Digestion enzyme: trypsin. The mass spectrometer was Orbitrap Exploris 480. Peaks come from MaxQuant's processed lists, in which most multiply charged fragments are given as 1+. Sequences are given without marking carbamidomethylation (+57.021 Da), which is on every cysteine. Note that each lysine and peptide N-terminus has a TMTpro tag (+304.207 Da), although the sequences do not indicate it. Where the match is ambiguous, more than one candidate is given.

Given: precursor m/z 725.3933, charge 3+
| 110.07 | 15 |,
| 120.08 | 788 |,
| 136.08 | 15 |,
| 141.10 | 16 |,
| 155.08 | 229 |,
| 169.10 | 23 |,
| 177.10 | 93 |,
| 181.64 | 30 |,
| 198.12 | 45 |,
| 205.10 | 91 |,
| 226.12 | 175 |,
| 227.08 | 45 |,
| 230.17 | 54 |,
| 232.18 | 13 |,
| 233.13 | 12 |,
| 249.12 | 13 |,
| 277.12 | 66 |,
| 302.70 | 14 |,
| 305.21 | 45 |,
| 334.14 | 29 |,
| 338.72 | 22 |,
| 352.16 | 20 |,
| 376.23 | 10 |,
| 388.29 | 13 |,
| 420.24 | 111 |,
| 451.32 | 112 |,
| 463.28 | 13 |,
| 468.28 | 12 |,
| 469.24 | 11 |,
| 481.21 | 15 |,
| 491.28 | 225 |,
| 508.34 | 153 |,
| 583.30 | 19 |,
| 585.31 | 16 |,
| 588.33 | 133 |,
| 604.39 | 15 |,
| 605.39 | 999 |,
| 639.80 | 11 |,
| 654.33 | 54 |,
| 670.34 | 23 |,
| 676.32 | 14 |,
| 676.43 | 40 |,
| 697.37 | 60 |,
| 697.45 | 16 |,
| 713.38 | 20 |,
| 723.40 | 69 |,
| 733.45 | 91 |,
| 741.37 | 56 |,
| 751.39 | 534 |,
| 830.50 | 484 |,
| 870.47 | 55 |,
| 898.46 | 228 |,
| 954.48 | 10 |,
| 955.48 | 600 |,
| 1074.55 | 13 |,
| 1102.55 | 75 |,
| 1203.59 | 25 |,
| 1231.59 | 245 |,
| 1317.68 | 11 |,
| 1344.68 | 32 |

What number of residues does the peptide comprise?
15 residues.

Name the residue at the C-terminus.
Lysine, K.

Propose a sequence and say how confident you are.
DAPYFGFEIPGAPGK (prob. 0.90)

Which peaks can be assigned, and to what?
m/z 120.08: immonium F
m/z 136.08: immonium Y
m/z 141.10: int(AP-CO)
m/z 155.08: int(PG)
m/z 169.10: int(AP)
m/z 177.10: int(FG-CO)
m/z 205.10: int(FG)
m/z 226.12: int(PGA)
m/z 249.12: int(FE-CO)
m/z 277.12: int(FE)
m/z 305.21: whole tag
m/z 334.14: int(GFE)
m/z 338.72: y4++
m/z 352.16: int(FGF)
m/z 420.24: b1+
m/z 451.32: y1+
m/z 463.28: a2+
m/z 481.21: int(FGFE)
m/z 491.28: b2+
m/z 508.34: y2+
m/z 588.33: b3+
m/z 605.39: y3+
m/z 676.43: y4+
m/z 723.40: a4+
m/z 733.45: y5+
m/z 751.39: b4+
m/z 830.50: y6+
m/z 870.47: a5+
m/z 898.46: b5+
m/z 955.48: b6+
m/z 1074.55: a7+
m/z 1102.55: b7+
m/z 1203.59: a8+
m/z 1231.59: b8+
m/z 1344.68: b9+

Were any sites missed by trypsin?
No.

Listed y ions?
y1, y2, y3, y4, y5 and y6.

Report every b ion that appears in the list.
b1, b2, b3, b4, b5, b6, b7, b8 and b9.